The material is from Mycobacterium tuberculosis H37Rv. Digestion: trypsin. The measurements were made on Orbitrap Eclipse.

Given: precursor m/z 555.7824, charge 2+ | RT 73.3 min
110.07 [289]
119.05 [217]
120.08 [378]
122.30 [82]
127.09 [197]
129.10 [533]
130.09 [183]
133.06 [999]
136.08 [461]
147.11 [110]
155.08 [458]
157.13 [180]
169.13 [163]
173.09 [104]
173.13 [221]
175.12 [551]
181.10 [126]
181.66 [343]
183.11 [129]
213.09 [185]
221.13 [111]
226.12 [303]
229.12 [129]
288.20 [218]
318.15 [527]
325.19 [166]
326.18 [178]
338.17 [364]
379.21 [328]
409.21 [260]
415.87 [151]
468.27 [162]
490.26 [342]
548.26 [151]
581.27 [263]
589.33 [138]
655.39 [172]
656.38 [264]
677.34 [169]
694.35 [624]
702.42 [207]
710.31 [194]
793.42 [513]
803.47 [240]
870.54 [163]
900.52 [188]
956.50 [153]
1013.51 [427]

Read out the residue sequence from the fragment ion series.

Precursor record: m/z 555.7824 | charge 2+ | neutral mass 1109.550 Da.

Reading the y ions from the C-terminus, with water plus a proton (19.018) as the start:
y1 175.12: +156.10 = R
y3 379.21: +204.09 = perhaps F + G (order unknown)
y5 581.27: +202.06 = perhaps A + M, or D + S (order unknown)
y6 694.35: +113.08 = L/I
y7 793.42: +99.07 = V
y9 1013.51: +220.09 = perhaps G + Y (order unknown)
Delta (MH+ - last y): 97.05 = P

b series, read from the N-terminus, starting from a proton (1.007):
b2 155.08: +154.07 = perhaps G + P (order unknown)
b3 318.15: +163.07 = Y

From b 155.08, y 1013.51 and the neutral mass: 57.03 = G

Combined: PGYVL[gap 202.06][gap 204.09]R. These steps give only the mass of each gap. L is written for L/I.

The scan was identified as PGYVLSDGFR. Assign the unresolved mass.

SD accounts for the 202.06 gap (calc. 202.059).
GF accounts for the 204.09 gap (calc. 204.090).
The whole peptide comes to 1109.551 Da, against 1109.550 measured.

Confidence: confident
Fragment ions: 694.35 y6, 175.12 y1, 318.15 b3, 793.42 y7, 136.08 Imm-Y, 155.08 b2, 1013.51 y9, 120.08 Imm-F, 379.21 y3, 581.27 y5, 127.09 a2